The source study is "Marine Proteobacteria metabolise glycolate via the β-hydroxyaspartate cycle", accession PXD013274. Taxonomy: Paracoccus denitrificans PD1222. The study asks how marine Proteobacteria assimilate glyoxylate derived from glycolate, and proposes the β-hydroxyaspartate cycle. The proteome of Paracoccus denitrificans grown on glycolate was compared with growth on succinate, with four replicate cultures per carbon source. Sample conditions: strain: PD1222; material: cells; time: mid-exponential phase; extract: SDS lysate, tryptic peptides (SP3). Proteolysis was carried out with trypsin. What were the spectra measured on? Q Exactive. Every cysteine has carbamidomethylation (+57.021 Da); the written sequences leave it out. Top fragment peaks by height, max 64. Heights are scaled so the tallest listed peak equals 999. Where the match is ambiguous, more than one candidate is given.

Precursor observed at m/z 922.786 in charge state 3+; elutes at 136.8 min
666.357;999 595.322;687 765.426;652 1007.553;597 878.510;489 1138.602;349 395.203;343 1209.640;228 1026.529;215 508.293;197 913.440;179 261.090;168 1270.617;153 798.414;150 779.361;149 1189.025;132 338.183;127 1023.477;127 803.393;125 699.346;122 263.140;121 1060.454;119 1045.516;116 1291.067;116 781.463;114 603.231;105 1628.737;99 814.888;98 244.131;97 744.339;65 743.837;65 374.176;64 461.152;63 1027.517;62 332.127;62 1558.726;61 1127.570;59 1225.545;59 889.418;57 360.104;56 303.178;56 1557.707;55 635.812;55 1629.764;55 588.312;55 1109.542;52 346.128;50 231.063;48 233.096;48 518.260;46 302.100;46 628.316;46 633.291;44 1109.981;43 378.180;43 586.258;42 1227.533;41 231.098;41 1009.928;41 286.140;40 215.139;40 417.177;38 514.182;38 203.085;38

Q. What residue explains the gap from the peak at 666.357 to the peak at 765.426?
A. The distance between the peaks is 99.069, which fits the residue mass of valine (V), 99.068.

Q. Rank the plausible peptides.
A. GLDYHLVDLTEDDAAMELVASLGYR (prob. 99%)

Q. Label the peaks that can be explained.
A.
| m/z | ion |
|---|---|
| 203.085 | internal AM |
| 215.139 | internal LT |
| 231.063 | internal DD |
| 231.098 | internal TE |
| 233.096 | internal ME-CO |
| 261.090 | internal ME |
| 286.140 | b3 |
| 302.100 | internal DDA |
| 332.127 | internal AME |
| 338.183 | y2 |
| 360.104 | internal EDD |
| 374.176 | internal MEL |
| 378.180 | y3-NH3 |
| 395.203 | y3 |
| 461.152 | internal TEDD |
| 508.293 | y4 |
| 586.258 | b5 |
| 595.322 | y5 |
| 666.357 | y6 |
| 699.346 | b6 |
| 743.837 | b13^2+ |
| 744.339 | b13^2+ 13C |
| 765.426 | y7 |
| 779.361 | b14^2+ |
| 798.414 | b7 |
| 814.888 | b15^2+ |
| 878.510 | y8 |
| 913.440 | b8 |
| 1007.553 | y9 |
| 1026.529 | b9 |
| 1127.570 | b10 |
| 1138.602 | y10 |
| 1209.640 | y11 |
| 1557.707 | b14 |
| 1628.737 | b15 |

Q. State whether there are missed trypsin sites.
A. No missed cleavages.